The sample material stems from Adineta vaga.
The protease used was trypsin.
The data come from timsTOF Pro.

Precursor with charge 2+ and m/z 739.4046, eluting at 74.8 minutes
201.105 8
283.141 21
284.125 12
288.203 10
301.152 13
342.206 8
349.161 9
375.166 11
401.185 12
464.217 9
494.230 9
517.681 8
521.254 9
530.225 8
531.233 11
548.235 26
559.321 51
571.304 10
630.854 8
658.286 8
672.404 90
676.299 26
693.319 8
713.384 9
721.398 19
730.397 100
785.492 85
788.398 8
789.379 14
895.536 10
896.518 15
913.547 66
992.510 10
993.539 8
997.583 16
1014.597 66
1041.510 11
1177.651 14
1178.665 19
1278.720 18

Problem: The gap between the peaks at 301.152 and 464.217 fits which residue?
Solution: The gap equals 163.065 and corresponds to tyrosine (Y), which has a residue mass of 163.063.

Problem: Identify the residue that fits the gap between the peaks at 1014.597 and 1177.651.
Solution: The difference is 163.054, which corresponds to tyrosine (Y), residue mass 163.063.

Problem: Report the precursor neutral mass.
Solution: M = (m/z − 1.00728) × 2 = 1476.795 Da.

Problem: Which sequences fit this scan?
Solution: QATYTQILEAALR
Estimated probability: 0.99

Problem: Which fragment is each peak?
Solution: 283.141 = b3-H2O, 284.125 = b3-NH3, 288.203 = y2, 301.152 = b3, 464.217 = b4, 494.230 = internal-TYTQ, 548.235 = b5-NH3, 559.321 = y5, 630.854 = y11-H2O²⁺, 672.404 = y6, 676.299 = b6-NH3, 693.319 = b6, 730.397 = precursor-H2O²⁺, 785.492 = y7, 788.398 = b7-H2O, 789.379 = b7-NH3, 895.536 = y8-H2O, 896.518 = y8-NH3, 913.547 = y8, 997.583 = y9-NH3, 1014.597 = y9, 1177.651 = y10, 1278.720 = y11

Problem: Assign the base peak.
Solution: m/z 730.397 is identified as precursor-H2O²⁺, representing the whole peptide after loss of water.

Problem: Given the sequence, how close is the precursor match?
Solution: Expected m/z 739.4041; deviation +0.7 ppm.

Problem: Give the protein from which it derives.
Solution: Diacylglycerol kinase (EDS130_LOCUS1522, A0A813NBX1, Adineta ricciae), residues 463 to 475 (shared; other genes: 7).

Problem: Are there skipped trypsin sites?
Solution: None were missed.